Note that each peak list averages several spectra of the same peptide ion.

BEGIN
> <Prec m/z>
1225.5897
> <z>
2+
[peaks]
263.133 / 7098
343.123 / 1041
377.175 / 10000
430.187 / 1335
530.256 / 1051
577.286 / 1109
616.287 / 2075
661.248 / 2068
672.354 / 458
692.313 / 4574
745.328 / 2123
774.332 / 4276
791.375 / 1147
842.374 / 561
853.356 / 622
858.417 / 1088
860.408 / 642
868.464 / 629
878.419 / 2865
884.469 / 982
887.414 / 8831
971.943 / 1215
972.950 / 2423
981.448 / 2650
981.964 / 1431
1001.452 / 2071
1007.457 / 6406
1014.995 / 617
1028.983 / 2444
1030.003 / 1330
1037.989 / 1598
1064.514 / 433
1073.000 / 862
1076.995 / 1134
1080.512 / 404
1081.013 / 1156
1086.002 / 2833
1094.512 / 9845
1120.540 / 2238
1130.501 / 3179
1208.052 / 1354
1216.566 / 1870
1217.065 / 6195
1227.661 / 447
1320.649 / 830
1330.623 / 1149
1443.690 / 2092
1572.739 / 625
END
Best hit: GHSYSEIINESLIESVDSLNPF
How sure: 99%
Next best: n/a
Share of listed intensity explained: 77%; Order not fixed by the main ion series: G1-E6, S11-L12, S18-L19, P21-F22
Assignments: {"263.133": "y(2)", "377.175": "y(3)", "430.187": "int. DSLN", "577.286": "y(5)", "661.248": "b(6)", "692.313": "y(6)", "774.332": "b(7)", "791.375": "y(7)", "860.408": "y(8)-H2O", "878.419": "y(8)", "887.414": "b(8)", "971.943": "b(18)-H2O^2", "1001.452": "b(9)", "1007.457": "y(9)", "1028.983": "b(19)-NH3^2", "1086.002": "b(20)-NH3^2", "1094.512": "b(20)^2", "1120.540": "y(10)", "1130.501": "b(10)", "1216.566": "precursor-H2O^2", "1217.065": "precursor-NH3^2", "1320.649": "y(12)", "1330.623": "b(12)", "1443.690": "b(13)", "1572.739": "b(14)"}

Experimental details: Source organism: Zea mays. Fragmentation: CID.